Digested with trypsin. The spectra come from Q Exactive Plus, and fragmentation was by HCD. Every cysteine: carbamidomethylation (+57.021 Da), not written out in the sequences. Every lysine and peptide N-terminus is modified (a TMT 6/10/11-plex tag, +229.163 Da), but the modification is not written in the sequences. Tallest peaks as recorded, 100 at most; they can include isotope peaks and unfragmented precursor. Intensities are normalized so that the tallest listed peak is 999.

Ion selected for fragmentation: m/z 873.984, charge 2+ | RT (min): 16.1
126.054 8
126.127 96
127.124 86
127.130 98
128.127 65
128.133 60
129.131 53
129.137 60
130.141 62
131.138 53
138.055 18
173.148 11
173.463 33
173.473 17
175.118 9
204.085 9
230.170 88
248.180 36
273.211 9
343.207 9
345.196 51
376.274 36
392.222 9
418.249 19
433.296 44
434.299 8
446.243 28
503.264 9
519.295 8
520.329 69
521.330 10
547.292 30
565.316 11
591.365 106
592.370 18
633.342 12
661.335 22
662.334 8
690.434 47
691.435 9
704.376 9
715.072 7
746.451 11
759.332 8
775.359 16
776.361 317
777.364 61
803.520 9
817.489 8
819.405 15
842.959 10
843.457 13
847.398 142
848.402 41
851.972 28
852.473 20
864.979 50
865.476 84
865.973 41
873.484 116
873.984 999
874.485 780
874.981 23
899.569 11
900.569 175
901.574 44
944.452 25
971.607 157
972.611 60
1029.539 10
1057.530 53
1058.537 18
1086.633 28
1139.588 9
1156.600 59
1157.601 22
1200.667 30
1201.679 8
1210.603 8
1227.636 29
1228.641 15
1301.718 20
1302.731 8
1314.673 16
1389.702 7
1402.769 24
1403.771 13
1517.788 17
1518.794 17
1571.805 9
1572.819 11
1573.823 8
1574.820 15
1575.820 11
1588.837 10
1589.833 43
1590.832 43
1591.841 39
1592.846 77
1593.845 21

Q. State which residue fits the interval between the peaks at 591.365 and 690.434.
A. Here the gap is 99.069, a match for valine (V) with its residue mass of 99.068.

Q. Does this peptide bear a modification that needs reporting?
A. Modifications to report: none.

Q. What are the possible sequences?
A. DTTNDAPLVASGK
P(correct): 99%

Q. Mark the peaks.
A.
reporter 126.127
reporter 127.124
reporter 127.130
reporter 128.127
reporter 128.133
reporter 129.131
reporter 129.137
reporter 130.141
reporter 131.138
whole tag 230.170
b1 345.196
y1 376.274
a2 418.249
y2 433.296
y2+i 434.299
b2 446.243
a3 519.295
y3 520.329
y3+i 521.330
b3 547.292
y4 591.365
y4+i 592.370
a4 633.342
b4 661.335
b4+i 662.334
y5 690.434
y5+i 691.435
b5-NH3 759.332
b5 776.361
b5+i 777.364
y6 803.520
a6 819.405
b6 847.398
b6+i 848.402
prec-H2O²⁺ 864.979
prec-NH3²⁺ 865.476
prec-NH3²⁺+i 865.973
prec²⁺ 873.984
prec²⁺+i 874.485
prec²⁺+2i 874.981
y7 900.569
y7+i 901.574
b7 944.452
y8 971.607
y8+i 972.611
a8 1029.539
b8 1057.530
b8+i 1058.537
y9 1086.633
b9 1156.600
b9+i 1157.601
y10 1200.667
y10+i 1201.679
b10-NH3 1210.603
b10 1227.636
b10+i 1228.641
y11 1301.718
y11+i 1302.731
b11 1314.673
y12 1402.769
y12+i 1403.771

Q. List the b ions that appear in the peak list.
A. b1, b2, b3, b4, b5, b6, b7, b8, b9, b10 and b11.